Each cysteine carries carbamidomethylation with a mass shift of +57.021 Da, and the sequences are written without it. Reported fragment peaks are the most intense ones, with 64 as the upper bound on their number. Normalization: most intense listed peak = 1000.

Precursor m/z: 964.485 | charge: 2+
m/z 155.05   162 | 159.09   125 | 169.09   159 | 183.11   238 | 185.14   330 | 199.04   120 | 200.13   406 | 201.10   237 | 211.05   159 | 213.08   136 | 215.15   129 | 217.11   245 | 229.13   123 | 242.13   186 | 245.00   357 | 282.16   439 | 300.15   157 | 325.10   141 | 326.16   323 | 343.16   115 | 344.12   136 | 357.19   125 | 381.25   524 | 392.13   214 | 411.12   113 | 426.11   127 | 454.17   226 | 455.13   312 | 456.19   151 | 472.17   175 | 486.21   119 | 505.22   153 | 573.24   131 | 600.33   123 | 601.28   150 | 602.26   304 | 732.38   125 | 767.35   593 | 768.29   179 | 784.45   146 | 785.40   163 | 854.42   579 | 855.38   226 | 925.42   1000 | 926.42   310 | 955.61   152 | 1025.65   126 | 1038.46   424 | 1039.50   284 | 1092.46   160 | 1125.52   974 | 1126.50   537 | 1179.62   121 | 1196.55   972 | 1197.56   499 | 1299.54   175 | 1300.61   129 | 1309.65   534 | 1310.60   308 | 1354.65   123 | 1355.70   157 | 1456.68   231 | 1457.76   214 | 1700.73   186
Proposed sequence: QVDEFLASIASPSSDVPR(+10) (prob. 99%)
Modified residues: a heavy SILAC label on R18; Elemental formula: C77[13C]6H132N18[15N]4O30; Share of listed intensity explained: 73%; Species: Homo sapiens; Measured neutral mass: 1926.955 Da
Peak identities: {"y1+": 185.14, "a2+": 200.13, "b2-NH3+": 211.05, "y2+": 282.16, "b3-H2O+": 325.10, "b3-NH3+": 326.16, "b3+": 343.16, "y3+": 381.25, "b4-H2O+": 454.17, "b4-NH3+": 455.13, "b4+": 472.17, "b5-H2O+": 601.28, "b5-NH3+": 602.26, "b6+": 732.38, "y7+": 767.35, "y7+ M+1": 768.29, "y15-H2O++": 784.45, "b7-H2O+": 785.40, "y8+": 854.42, "y8+ M+1": 855.38, "y9+": 925.42, "y9+ M+1": 926.42, "precursor-H2O++": 955.61, "y10+": 1038.46, "y10+ M+1": 1039.50, "y11+": 1125.52, "y11+ M+1": 1126.50, "y12-NH3+": 1179.62, "y12+": 1196.55, "y12+ M+1": 1197.56, "y13+": 1309.65, "y13+ M+1": 1310.60, "y14+": 1456.68, "y14+ M+1": 1457.76, "y16+": 1700.73}

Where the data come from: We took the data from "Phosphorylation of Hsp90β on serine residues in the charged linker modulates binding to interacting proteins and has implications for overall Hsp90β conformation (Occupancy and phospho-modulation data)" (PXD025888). The biological source of the sample is Homo sapiens. Recorded on Orbitrap Fusion. The fragment scans are low resolution (about ±0.5 m/z).